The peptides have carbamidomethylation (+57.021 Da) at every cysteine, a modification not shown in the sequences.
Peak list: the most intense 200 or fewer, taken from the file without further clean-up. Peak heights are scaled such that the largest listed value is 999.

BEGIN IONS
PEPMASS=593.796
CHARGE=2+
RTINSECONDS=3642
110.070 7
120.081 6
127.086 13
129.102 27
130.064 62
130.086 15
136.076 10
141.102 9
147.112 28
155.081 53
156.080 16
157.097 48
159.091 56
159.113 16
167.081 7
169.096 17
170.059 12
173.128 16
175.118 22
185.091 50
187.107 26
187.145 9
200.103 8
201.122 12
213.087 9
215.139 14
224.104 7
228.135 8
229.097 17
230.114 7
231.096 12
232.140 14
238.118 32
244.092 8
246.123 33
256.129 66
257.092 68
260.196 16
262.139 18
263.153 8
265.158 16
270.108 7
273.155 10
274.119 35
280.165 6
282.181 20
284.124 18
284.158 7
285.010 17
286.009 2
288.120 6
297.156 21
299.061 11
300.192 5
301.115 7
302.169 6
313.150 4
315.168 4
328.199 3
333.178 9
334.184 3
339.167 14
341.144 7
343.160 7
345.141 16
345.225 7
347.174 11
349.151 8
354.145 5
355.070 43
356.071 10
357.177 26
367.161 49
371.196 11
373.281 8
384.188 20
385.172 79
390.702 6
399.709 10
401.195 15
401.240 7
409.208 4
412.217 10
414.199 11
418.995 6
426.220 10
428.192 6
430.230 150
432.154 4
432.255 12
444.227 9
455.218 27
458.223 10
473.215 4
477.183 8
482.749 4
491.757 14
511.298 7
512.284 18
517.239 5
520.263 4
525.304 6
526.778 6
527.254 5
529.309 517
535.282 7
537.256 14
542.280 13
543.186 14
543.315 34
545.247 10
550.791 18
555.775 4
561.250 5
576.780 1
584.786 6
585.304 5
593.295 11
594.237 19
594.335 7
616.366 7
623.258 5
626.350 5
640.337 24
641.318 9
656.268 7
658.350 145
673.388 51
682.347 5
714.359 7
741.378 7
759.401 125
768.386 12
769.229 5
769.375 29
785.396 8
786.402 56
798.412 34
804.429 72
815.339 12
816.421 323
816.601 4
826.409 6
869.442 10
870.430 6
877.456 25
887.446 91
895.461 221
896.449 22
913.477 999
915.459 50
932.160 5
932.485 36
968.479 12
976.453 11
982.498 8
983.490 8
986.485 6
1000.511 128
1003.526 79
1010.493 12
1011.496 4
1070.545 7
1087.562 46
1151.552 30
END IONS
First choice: WSPGTEPSLGR
Certainty: confident
Other candidates: nothing close
Mods: none
Matched intensity: 62%
Backbone bonds with an ion: 10 of 10
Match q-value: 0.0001
Order not fixed by the main ion series: none
Annotation:
127.09 PG-28 internal
155.08 PG internal
157.10 SP-28 internal
159.09 Imm-W
167.08 SP-18 internal
173.13 SL-28 internal
175.12 y1
185.09 SP internal
201.12 SL internal
213.09 TE-18 internal
231.10 TE internal
232.14 y2
238.12 PGT-18 internal
246.12 a2
256.13 PGT internal
265.16 y5^2
270.11 GTE-18 internal
274.12 b2
288.12 GTE internal
328.20 y3-17
343.16 SPGT internal
345.23 y3
371.20 y7-18^2
385.17 PGTE internal
399.71 y8-18^2
428.19 b4
432.26 y4
491.76 y10-18^2
511.30 y5-18
512.28 y5-17
529.31 y5
584.79 p-18^2
640.34 y6-18
641.32 y6-17
658.35 y6
741.38 y7-18
759.40 y7
798.41 y8-18
816.42 y8
895.46 y9-18
896.45 y9-17
913.48 y9
982.50 y10-18
1000.51 y10
Probable second peptide in the scan: VSLTQDLPADK (2+), giving y1 147.11, b2 187.11, y2 262.14, b3 300.19, y3 333.18, b4 401.24, y4 430.23, y5 543.32, y7 786.40, y8 887.45, y10 1087.56

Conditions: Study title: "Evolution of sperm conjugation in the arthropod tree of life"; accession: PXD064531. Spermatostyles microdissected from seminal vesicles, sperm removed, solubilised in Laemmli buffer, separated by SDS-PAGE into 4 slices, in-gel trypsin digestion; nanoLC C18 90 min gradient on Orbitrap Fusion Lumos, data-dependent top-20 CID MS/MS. Sample details: organism: Cuerna striata; material: spermatostyles (pooled from several males); extract: SDS-PAGE gel slice, in-gel tryptic digest; fraction: gel slice 3. The protease used was trypsin. Acquisition was done on Orbitrap Fusion Lumos.